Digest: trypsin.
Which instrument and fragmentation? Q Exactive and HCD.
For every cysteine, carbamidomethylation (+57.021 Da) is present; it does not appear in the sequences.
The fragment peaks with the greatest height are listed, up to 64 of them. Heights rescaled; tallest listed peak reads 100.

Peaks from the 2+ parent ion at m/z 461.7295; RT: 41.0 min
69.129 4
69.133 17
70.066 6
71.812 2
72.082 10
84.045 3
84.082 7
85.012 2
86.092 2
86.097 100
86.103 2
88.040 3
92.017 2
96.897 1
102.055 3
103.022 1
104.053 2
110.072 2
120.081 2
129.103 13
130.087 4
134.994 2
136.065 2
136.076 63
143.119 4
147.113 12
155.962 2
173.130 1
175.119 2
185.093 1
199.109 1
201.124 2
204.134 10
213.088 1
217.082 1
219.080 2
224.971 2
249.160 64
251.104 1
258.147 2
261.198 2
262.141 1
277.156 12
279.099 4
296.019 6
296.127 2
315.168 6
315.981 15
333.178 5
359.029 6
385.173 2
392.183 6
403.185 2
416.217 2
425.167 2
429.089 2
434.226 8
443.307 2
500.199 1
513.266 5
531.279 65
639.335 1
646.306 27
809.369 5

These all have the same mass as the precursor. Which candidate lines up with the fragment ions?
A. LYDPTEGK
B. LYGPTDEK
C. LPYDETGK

(A)
Matched fragment ions of the b and y series: 9 for A, 4 for B and 4 for C.

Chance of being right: 99%
Identified fragments:
immonium P 70.07
immonium E-H2O 84.05
immonium K-NH3 84.08
immonium L/I 86.10
immonium D 88.04
immonium E 102.06
y1-H2O 129.10
y1-NH3 130.09
immonium Y 136.08
y1 147.11
int. DP-CO 185.09
int. PT 199.11
y2 204.13
int. DP 213.09
a2 249.16
int. YD-CO 251.10
b2 277.16
int. YD 279.10
y3-H2O 315.17
y3 333.18
int. PTEG 385.17
b3 392.18
y4-H2O 416.22
y4 434.23
y5-H2O 513.27
y5 531.28
y6 646.31
y7 809.37